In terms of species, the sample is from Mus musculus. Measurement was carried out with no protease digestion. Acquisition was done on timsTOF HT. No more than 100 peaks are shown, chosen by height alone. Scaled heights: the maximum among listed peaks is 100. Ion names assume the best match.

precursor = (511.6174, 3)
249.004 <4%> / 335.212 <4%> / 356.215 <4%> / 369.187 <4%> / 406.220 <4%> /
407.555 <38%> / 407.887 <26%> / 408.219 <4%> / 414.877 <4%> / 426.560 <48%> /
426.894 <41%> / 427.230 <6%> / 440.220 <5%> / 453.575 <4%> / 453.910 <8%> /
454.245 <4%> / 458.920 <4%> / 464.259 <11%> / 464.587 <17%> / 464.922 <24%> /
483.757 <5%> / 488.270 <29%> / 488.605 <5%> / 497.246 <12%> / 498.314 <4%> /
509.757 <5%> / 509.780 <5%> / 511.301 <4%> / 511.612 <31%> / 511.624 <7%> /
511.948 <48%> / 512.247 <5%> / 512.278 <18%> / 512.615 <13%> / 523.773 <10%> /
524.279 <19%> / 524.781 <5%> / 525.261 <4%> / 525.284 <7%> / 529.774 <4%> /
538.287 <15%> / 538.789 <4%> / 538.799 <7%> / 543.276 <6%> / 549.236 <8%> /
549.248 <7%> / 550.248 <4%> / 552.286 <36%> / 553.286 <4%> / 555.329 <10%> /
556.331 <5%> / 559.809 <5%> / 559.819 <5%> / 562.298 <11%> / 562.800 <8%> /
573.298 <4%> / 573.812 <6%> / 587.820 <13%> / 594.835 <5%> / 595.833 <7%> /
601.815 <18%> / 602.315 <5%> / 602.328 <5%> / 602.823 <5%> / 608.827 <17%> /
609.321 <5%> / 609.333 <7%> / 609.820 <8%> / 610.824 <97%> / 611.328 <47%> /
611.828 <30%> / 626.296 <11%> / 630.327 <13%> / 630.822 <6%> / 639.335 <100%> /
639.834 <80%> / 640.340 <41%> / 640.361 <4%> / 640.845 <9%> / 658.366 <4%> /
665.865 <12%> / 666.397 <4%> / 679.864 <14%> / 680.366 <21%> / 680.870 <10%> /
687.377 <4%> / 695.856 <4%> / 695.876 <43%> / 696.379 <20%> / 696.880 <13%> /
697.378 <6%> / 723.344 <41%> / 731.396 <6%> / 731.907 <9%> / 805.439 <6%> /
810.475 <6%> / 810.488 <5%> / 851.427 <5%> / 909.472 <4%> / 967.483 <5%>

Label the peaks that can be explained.
y4 = 369.187 | y5 = 440.220 | y6 = 497.246 | y7 = 626.296 | y8 = 723.344 | y12^2 = 562.298 | y13^2 = 610.824 | y14^2 = 639.335 | y14^3 = 426.560 | y15^2 = 695.876 | y16^2 = 731.396 | b9 = 810.488 | b15^2 = 679.864 | y13-H2O^2 = 601.815 | y14-H2O^2 = 630.327 | b13-H2O^2 = 573.812 | b14-H2O^2 = 602.328 | parent^3 = 511.612 | y14^3 isotope = 426.894 | y14^3 2nd isotope = 427.230 | parent^3 isotope = 511.948 | parent^3 2nd isotope = 512.278 | parent^3 3rd isotope = 512.615 | y12^2 isotope = 562.800 | y13-H2O^2 isotope = 602.315 | y13^2 isotope = 611.328 | y13^2 2nd isotope = 611.828 | y14^2 isotope = 639.834 | y14^2 2nd isotope = 640.340 | y14^2 3rd isotope = 640.845 | b15^2 isotope = 680.366 | b15^2 2nd isotope = 680.870 | y15^2 isotope = 696.379 | y15^2 2nd isotope = 696.880 | y15^2 3rd isotope = 697.378

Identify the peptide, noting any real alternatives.
AALGPGSKKPEGAGHVG (90%)